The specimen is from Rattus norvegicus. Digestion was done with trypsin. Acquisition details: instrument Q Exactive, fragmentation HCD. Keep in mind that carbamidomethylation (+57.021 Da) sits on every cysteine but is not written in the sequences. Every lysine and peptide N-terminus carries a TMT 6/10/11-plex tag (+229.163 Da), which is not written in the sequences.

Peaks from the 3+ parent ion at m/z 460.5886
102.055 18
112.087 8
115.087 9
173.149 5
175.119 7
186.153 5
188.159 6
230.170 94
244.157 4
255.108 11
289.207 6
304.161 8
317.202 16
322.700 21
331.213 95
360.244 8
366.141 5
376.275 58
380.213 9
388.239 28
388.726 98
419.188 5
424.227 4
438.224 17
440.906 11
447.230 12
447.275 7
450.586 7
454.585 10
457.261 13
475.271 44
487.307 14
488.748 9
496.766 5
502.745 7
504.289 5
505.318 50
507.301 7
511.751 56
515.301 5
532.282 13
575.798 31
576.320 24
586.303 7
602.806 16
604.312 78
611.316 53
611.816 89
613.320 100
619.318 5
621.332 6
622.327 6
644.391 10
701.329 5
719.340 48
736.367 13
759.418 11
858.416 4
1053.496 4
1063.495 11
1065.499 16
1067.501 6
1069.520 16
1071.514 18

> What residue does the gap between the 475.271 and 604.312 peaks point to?
Peak-to-peak difference 129.041; matches glutamate (E), residue mass 129.043.

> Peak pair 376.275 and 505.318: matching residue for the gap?
The distance between the peaks is 129.043, which fits the residue mass of glutamate (E), 129.043.

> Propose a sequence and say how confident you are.
SASEDREK (prob. 99%)

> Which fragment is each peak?
102.055 → imm E
112.087 → imm R-NH3
230.170 → cleaved tag
244.157 → y2-H2O(2+)
289.207 → a1
317.202 → b1
322.700 → y3-NH3(2+)
331.213 → y3(2+)
360.244 → a2
376.275 → y1
380.213 → y4-NH3(2+)
388.239 → b2
388.726 → y4(2+)
438.224 → b6(2+)
447.275 → a3
454.585 → prec-H2O(3+)
457.261 → b3-H2O
475.271 → b3
487.307 → y2-H2O
496.766 → y6(2+)
502.745 → b7(2+)
505.318 → y2
532.282 → y7(2+)
576.320 → a4
586.303 → b4-H2O
604.312 → b4
644.391 → y3-NH3
701.329 → b5-H2O
719.340 → b5
759.418 → y4-NH3
858.416 → b6-NH3

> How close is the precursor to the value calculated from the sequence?
The error is -1.3 ppm relative to the theoretical m/z of 460.5892.

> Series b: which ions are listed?
b1, b2, b3, b4, b5, b6 and b7.

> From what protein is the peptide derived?
AP-3 complex subunit beta (Ap3b1, A0ABK0LIE5), residues 754 to 761.

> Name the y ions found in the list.
y1, y2, y3, y4, y6 and y7.